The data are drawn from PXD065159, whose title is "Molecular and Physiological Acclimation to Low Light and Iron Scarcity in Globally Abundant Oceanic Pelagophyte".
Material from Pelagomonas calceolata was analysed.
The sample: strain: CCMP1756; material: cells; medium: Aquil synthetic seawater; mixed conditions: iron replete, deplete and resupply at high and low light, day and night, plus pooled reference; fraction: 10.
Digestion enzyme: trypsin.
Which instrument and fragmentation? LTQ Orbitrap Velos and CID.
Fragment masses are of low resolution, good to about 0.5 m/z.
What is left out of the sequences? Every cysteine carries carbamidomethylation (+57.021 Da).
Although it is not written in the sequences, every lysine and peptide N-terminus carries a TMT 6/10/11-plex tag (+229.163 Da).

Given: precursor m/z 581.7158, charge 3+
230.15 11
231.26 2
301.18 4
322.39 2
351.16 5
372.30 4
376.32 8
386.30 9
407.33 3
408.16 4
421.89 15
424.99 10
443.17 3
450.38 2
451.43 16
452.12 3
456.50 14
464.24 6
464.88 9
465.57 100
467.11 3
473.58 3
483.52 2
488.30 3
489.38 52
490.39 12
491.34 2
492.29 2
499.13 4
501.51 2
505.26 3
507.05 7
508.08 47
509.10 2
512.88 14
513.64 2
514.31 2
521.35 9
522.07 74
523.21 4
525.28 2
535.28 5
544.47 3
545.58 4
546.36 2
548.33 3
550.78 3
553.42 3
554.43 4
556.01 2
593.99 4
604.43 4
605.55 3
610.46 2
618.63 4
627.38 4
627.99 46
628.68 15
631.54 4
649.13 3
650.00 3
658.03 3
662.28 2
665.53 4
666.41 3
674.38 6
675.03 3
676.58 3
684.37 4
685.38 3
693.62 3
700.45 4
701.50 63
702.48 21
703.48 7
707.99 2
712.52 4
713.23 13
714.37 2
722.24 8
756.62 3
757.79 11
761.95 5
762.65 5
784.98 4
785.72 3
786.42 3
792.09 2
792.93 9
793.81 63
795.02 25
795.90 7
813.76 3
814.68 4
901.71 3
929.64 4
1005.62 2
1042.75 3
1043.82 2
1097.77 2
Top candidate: ALKASIPDLK
Confidence: 0.99
Modified residues: only the fixed ones
Molecular formula: C72[13C]12H146N15[15N]3O20
Precursor error: -1.1 ppm
Explained intensity: 51%
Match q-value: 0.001
Protein's organism: Pelagomonas calceolata
Precursor neutral mass: 1742.126 Da
Stretches of unproven order: L2-A4
Ion assignments: 465.57 b5(2+); 522.07 b6(2+); 701.50 y4; 489.38 y2; 627.99 b8(2+); 702.48 y4 isotope; 451.43 y6(2+); 421.89 b4(2+); 512.88 b6-H2O(2+); 456.50 b5-H2O(2+); 713.23 y9-H2O(2+); 490.39 y2 isotope; 386.30 a2 or b3(2+); 376.32 y1; 604.43 y3; 301.18 b1; 929.64 b5; 1042.75 b6; 1043.82 b6 isotope